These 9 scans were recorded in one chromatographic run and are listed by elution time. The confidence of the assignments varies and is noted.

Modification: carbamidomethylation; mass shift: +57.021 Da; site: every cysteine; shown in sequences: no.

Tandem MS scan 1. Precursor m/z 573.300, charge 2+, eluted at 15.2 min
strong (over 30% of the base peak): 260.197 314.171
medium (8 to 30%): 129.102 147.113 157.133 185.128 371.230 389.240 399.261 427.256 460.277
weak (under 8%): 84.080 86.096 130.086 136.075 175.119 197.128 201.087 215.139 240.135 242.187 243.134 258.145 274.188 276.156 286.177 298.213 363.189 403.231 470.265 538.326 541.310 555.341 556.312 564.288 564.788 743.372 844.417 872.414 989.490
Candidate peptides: no reliable match

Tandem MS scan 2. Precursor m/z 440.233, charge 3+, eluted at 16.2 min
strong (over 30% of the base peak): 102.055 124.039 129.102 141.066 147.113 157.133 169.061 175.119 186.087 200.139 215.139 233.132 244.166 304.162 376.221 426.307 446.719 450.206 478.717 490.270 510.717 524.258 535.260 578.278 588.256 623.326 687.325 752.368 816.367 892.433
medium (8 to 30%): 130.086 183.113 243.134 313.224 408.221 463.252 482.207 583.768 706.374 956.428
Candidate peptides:
1. KAILEGEDSSAAK (prob. 90%)
Modifications: none
Explained intensity: 22%
Residues whose order the peaks leave open: K1-A2, E5-E7, S10-A12
Ions assigned: 102.055 -> imm(E), 129.102 -> y(1)-18, 130.086 -> y(1)-17, 147.113 -> y(1), 183.113 -> b(2)-17, 200.139 -> b(2), 313.224 -> b(3), 376.221 -> y(4), 426.307 -> b(4), 463.252 -> y(5), 578.278 -> y(6)

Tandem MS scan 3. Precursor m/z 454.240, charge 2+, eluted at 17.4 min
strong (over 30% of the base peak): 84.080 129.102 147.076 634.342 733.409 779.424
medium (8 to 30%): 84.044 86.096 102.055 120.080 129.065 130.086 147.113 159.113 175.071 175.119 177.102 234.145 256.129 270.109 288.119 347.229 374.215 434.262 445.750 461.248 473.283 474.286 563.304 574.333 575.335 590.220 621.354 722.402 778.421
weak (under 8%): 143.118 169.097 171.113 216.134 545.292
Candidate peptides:
1. SSVAESLSK (prob. 99%)
Modifications: none
Explained intensity: 64%
Residues whose order the peaks leave open: none
Ions assigned: 84.044 -> imm(E-18), 84.080 -> imm(K-17), 86.096 -> imm(L/I), 102.055 -> imm(E), 129.102 -> y(1)-18, 130.086 -> y(1)-17, 143.118 -> int. VA-28, 147.076 -> a(2), 147.113 -> y(1), 171.113 -> int. VA, 175.071 -> b(2), 216.134 -> y(2)-18, 234.145 -> y(2), 256.129 -> b(3)-18, 270.109 -> int. AES-18, 288.119 -> int. AES, 347.229 -> y(3), 434.262 -> y(4), 545.292 -> y(5)-18, 563.304 -> y(5), 634.342 -> y(6), 733.409 -> y(7)

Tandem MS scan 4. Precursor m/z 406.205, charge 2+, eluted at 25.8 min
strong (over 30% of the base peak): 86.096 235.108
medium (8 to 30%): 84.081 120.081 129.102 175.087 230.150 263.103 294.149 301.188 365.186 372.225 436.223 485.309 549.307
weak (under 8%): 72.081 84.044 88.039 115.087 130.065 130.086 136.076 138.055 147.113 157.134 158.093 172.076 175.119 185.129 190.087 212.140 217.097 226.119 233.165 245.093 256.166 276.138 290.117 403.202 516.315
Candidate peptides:
1. DFIAAM[Oxidation]K (prob. 99%)
Modifications: oxidation on M6
Explained intensity: 86%
Residues whose order the peaks leave open: D1-F2
Ions assigned: 84.081 -> imm(K-17), 86.096 -> imm(L/I), 88.039 -> a(1), 120.081 -> imm(F), 129.102 -> y(1)-18, 130.086 -> y(1)-17, 147.113 -> y(1), 157.134 -> int. IA-28, 185.129 -> int. IA, 230.150 -> y(2)-64, 235.108 -> a(2), 245.093 -> b(2)-18, 256.166 -> int. IAA, 263.103 -> b(2), 276.138 -> y(2)-18, 290.117 -> int. AAM[Oxidation], 294.149 -> y(2), 301.188 -> y(3)-64, 365.186 -> y(3), 372.225 -> y(4)-64, 403.202 -> int. IAAM[Oxidation], 436.223 -> y(4), 485.309 -> y(5)-64, 549.307 -> y(5)

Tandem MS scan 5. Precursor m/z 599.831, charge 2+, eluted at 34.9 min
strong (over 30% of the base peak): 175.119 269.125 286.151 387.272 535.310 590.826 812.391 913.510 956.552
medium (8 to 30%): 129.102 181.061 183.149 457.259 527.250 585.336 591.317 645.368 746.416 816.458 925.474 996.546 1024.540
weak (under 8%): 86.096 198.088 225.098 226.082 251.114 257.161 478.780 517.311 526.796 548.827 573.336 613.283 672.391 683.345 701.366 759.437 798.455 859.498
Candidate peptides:
1. ERPGSVADLVR (prob. 99%)
Modifications: none
Explained intensity: 75%
Residues whose order the peaks leave open: S5-V6, A7-D8
Ions assigned: 86.096 -> imm(L/I), 175.119 -> y(1), 257.161 -> y(2)-17, 269.125 -> b(2)-17, 286.151 -> b(2), 387.272 -> y(3), 457.259 -> y(9)(2+), 526.796 -> y(10)-17(2+), 527.250 -> int. PGSVAD, 535.310 -> y(10)(2+), 573.336 -> y(5), 590.826 -> precursor-18(2+), 591.317 -> precursor-17(2+), 759.437 -> y(7), 798.455 -> y(8)-18, 812.391 -> b(8), 816.458 -> y(8), 913.510 -> y(9), 925.474 -> b(9), 996.546 -> a(10), 1024.540 -> b(10)

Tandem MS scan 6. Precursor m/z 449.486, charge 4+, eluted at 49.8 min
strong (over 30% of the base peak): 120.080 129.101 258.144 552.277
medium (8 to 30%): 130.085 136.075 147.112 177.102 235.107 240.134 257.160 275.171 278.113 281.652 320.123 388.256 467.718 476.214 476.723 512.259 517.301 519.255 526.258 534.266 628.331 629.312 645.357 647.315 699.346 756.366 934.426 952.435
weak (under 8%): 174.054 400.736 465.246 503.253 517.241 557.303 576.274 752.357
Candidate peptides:
1. EEHKEVAEVVQELQK (prob. 99%)
Modifications: none
Explained intensity: 41%
Residues whose order the peaks leave open: E1-V6, A7-E8
Ions assigned: 129.101 -> y(1)-18, 130.085 -> y(1)-17, 147.112 -> y(1), 257.160 -> y(2)-18, 258.144 -> y(2)-17, 275.171 -> y(2), 388.256 -> y(3), 467.718 -> b(8)-18(2+), 476.723 -> b(8)(2+), 517.301 -> y(4), 526.258 -> b(9)(2+), 628.331 -> y(5)-17, 645.357 -> y(5), 752.357 -> b(6), 934.426 -> b(8)-18, 952.435 -> b(8)

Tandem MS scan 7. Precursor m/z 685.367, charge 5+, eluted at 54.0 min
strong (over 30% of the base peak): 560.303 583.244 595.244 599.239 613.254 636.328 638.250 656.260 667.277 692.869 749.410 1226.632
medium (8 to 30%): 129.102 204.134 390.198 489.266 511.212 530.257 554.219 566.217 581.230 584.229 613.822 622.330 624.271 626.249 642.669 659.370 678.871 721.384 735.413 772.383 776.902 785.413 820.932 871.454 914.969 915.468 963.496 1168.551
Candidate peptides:
1. VKEAEEKTEGGILLPSTAQSKPQGGEVVAVGEGK (prob. 90%)
Modifications: none
Explained intensity: 39%
Residues whose order the peaks leave open: V1-T8, E9-I12, S20-K21, P22-V27, G31-E32, G33-K34
Ions assigned: 129.102 -> y(1)-18, 204.134 -> y(2), 390.198 -> y(4), 489.266 -> y(5), 560.303 -> y(6), 613.822 -> y(13)(2+), 636.328 -> b(12)(2+), 642.669 -> y(20)(3+), 659.370 -> y(7), 692.869 -> b(13)(2+), 721.384 -> y(15)(2+), 749.410 -> b(14)(2+), 776.902 -> y(16)-17(2+), 785.413 -> y(16)(2+), 820.932 -> y(17)(2+), 871.454 -> y(18)(2+), 914.969 -> y(19)(2+), 915.468 -> b(8), 963.496 -> y(20)(2+), 1226.632 -> y(13)

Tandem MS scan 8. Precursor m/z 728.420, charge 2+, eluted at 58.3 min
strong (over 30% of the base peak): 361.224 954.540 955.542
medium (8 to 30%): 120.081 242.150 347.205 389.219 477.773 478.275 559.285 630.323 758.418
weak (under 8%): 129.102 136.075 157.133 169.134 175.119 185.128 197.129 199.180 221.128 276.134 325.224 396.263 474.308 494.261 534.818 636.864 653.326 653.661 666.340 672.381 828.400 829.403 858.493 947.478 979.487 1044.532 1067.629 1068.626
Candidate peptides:
1. IAGFIPVKAPDTAR (prob. 99%)
Modifications: none
Explained intensity: 53%
Residues whose order the peaks leave open: I1-A2, P6-V7, P10-D11, T12-A13
Ions assigned: 120.081 -> imm(F), 157.133 -> a(2), 169.134 -> int. PV-28, 175.119 -> y(1), 185.128 -> b(2), 197.129 -> int. PV, 242.150 -> b(3), 276.134 -> int. AGF, 325.224 -> int. PVK, 347.205 -> y(3), 361.224 -> a(4), 389.219 -> b(4), 396.263 -> int. PVKA, 477.773 -> y(9)(2+), 559.285 -> y(5), 630.323 -> y(6), 758.418 -> y(7), 954.540 -> y(9), 1067.629 -> y(10)

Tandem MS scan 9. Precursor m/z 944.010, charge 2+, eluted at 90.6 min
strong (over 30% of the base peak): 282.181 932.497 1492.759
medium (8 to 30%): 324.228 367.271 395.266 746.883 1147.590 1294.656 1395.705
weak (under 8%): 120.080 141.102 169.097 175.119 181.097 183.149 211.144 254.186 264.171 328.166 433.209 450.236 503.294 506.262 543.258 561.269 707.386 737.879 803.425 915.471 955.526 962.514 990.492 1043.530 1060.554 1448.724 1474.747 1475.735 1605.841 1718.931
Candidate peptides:
1. APLLPTFSQPQGFSLQR (prob. 99%)
Modifications: none
Explained intensity: 96%
Residues whose order the peaks leave open: A1-P2, P10-Q11, G12-F13, S14-Q16
Ions assigned: 120.080 -> imm(F), 141.102 -> a(2), 169.097 -> b(2), 175.119 -> y(1), 183.149 -> int. PL-28, 211.144 -> int. PL, 254.186 -> a(3), 264.171 -> b(3)-18, 282.181 -> b(3), 324.228 -> int. PLL, 367.271 -> a(4), 395.266 -> b(4), 433.209 -> int. PTFS, 503.294 -> y(4), 561.269 -> int. PTFSQ, 707.386 -> y(6), 737.879 -> y(13)-18(2+), 746.883 -> y(13)(2+), 803.425 -> y(14)(2+), 915.471 -> y(8)-17, 932.497 -> y(8), 955.526 -> b(9), 1043.530 -> y(9)-17, 1060.554 -> y(9), 1147.590 -> y(10), 1294.656 -> y(11), 1395.705 -> y(12), 1474.747 -> y(13)-18, 1475.735 -> y(13)-17, 1492.759 -> y(13), 1605.841 -> y(14), 1718.931 -> y(15)

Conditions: Sample: Lathyrus oleraceus. Sample conditions: material: chloroplast membrane fraction; extract: sucrose gradient membrane fraction, in-gel tryptic digest. Enzyme: trypsin. Tandem mass spectra were obtained on Orbitrap Eclipse.